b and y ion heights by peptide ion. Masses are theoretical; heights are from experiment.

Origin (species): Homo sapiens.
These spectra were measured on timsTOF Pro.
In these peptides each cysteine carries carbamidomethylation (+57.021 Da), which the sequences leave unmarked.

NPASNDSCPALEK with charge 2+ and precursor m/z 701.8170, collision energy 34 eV
212.103: 100 b2
283.140: 77 b3
370.172: 72 b4
460.277: 61 y4
557.329: 32 y5
804.392: 59 y7
846.305: 38 b8
919.419: 42 y8
1033.462: 80 y9
1120.494: 42 y10
1191.531: 33 y11

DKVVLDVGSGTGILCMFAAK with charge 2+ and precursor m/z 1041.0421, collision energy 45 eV
244.129: 63 b2
289.187: 37 y3
343.198: 77 b3
436.255: 83 y4
442.266: 81 b4
555.350: 100 b5
567.296: 34 y5
670.377: 79 b6
727.327: 52 y6
769.445: 63 b7
826.467: 43 b8
840.411: 26 y7
913.499: 18 b9
970.520: 41 b10
1010.516: 23 y9
1071.568: 32 b11
1128.589: 22 b12
1168.585: 30 y11
1241.674: 49 b13
1255.617: 22 y12
1312.639: 18 y13
1354.758: 27 b14
1526.734: 64 y15
1639.818: 32 y16

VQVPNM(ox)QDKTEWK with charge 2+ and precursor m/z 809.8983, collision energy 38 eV
228.134: 100 b2
327.203: 58 b3
333.192: 72 y2
462.235: 36 y3
538.298: 20 b5
563.282: 27 y4
685.334: 13 b6
691.377: 89 y5
806.404: 44 y6
934.463: 17 y7
1056.514: 8 b9
1081.498: 48 y8
1157.562: 36 b10
1195.541: 46 y9
1286.604: 9 b11
1292.594: 42 y10
1391.662: 29 y11

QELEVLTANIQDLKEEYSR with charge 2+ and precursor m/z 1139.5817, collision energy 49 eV
371.193: 71 b3
500.235: 26 b4
554.257: 100 y4
599.304: 72 b5
683.299: 78 y5
924.479: 60 y7
1111.599: 51 b10
1167.564: 40 y9

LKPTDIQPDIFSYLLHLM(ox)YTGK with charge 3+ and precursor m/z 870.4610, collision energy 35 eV
242.186: 86 b2
433.215: 37 y7^2
440.287: 20 b4
468.245: 73 y4
504.772: 45 b9^2
546.299: 50 y9^2
555.314: 40 b5
627.831: 39 y10^2
668.398: 27 b6
671.347: 48 y11^2
678.364: 44 b12^2
728.365: 46 y6
796.456: 55 b7
801.423: 32 y13^2
816.438: 55 b14^2
865.424: 100 y7
907.463: 67 y15^2
941.509: 40 b16^2
971.493: 77 y16^2
978.508: 32 y8
1008.536: 42 b9
1028.035: 91 y17^2
1071.569: 46 b18^2
1091.592: 31 y9
1136.072: 32 y19^2
1153.100: 70 b19^2
1184.598: 23 y20^2
1268.688: 35 b11

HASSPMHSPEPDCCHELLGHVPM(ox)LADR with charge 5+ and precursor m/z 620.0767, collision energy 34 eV
209.103: 37 b2
311.155: 89 y5^2
359.681: 54 y6^2
361.183: 62 y3
374.663: 8 b7^2
383.167: 62 b4
418.179: 66 b8^2
474.267: 90 y4
480.220: 38 b5
531.227: 42 b10^2
611.261: 100 b6
621.302: 44 y5
637.267: 52 b12^2
717.282: 37 b13^2
718.355: 94 y6
748.320: 53 b7
752.390: 8 y13^2
797.298: 33 b14^2
817.424: 36 y7
835.352: 29 b8
930.348: 35 b16^2
954.483: 35 y8
1018.461: 58 y17^2
1043.432: 48 b18^2
1124.588: 8 y10
1131.509: 15 y19^2

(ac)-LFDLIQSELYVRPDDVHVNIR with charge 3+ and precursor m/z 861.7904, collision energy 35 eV
303.170: 32 b2
418.197: 55 b3
531.281: 48 b4
638.373: 12 y5
644.365: 37 b5
660.363: 28 y11^2
737.442: 52 y6
741.894: 32 y12^2
772.424: 9 b6
798.436: 23 y13^2
852.469: 25 y7
859.456: 12 b7
862.958: 32 y14^2
906.474: 41 y15^2
923.965: 39 b15^2
970.503: 46 y16^2
1027.045: 38 y17^2
1064.548: 25 y9
1083.587: 23 y18^2
1141.100: 100 y19^2
1214.635: 22 y20^2

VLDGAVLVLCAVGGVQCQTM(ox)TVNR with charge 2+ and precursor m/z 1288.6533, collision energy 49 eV
289.162: 100 y2
456.245: 83 b5
489.278: 49 y4
555.314: 35 b6
636.313: 54 y5
668.398: 78 b7
737.361: 27 y6
767.466: 73 b8
880.550: 79 b9
1025.450: 26 y8
1040.581: 53 b10
1111.618: 38 b11
1153.509: 62 y9
1210.686: 50 b12
1267.708: 29 b13
1309.599: 35 y11
1366.620: 29 y12
1423.798: 28 b15
1465.689: 14 y13

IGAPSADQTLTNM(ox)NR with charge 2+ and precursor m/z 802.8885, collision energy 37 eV
242.150: 49 b3
289.162: 41 y2
339.203: 7 b4
426.235: 32 b5
436.197: 35 y3
497.272: 40 b6
550.240: 57 y4
612.299: 57 b7
651.288: 86 y5
740.357: 42 b8
764.372: 100 y6
841.405: 25 b9
865.420: 15 y7
954.489: 20 b10
993.478: 80 y8
1108.505: 22 y9
1179.542: 15 y10
1266.574: 37 y11
1363.627: 16 y12
1430.658: 31 b14

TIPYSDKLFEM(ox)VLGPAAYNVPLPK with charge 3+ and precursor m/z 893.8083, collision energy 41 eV
215.139: 34 b2
244.166: 56 y2
357.250: 63 y3
403.208: 18 b7^2
451.261: 7 y8^2
454.302: 52 y4
535.306: 92 y10^2
553.371: 7 y5
563.816: 100 y11^2
620.358: 41 y12^2
667.414: 54 y6
669.893: 75 y13^2
805.910: 47 b14^2
807.932: 42 y15^2
830.477: 93 y7
901.514: 18 y8
972.551: 35 y9
1002.055: 56 y18^2
1064.027: 31 b19^2
1069.604: 50 y10
1103.085: 7 y20^2
1113.561: 8 b20^2
1126.625: 18 y11
1184.616: 49 y21^2
1233.143: 39 y22^2
1239.710: 24 y12
1341.640: 25 b11
1553.792: 7 b13

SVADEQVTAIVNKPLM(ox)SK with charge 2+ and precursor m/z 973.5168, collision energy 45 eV
381.180: 82 y3
591.317: 100 y5
719.412: 90 y6
729.341: 55 b7
833.455: 79 y7
932.523: 27 y8
1113.579: 34 b11
1217.692: 15 y11